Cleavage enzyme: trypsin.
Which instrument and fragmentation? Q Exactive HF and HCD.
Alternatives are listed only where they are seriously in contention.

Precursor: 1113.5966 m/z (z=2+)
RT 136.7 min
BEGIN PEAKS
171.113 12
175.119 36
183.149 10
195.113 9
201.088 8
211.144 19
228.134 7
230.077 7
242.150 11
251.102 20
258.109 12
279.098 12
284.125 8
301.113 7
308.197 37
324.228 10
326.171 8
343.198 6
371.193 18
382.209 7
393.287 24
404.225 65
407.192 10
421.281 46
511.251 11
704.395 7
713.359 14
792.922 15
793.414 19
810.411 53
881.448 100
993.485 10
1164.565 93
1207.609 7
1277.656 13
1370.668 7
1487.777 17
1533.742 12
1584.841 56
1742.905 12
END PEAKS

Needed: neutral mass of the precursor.
Subtract 1.00728 from the m/z and multiply the result by 2: 2225.179 Da.

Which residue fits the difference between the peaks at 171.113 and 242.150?
It works out to 71.037, which fits alanine (A) (residue mass 71.037).

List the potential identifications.
LGAELGTPPLLPADAPPPDSAAR
P(correct): 99%
Alternatives: -

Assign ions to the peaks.
171.113  b2
175.119  y1
183.149  internal PL-CO
195.113  internal PP
201.088  internal AE
211.144  internal PL
242.150  b3
258.109  internal GAE
284.125  internal PAD
308.197  internal PPL
324.228  internal PLL
343.198  a4
371.193  b4
404.225  y4
407.192  internal PPPD
421.281  internal PPLL
713.359  y7
792.922  y16++
810.411  y8
881.448  y9
1164.565  y12
1277.656  y13
1487.777  y15
1584.841  y16
1742.905  y18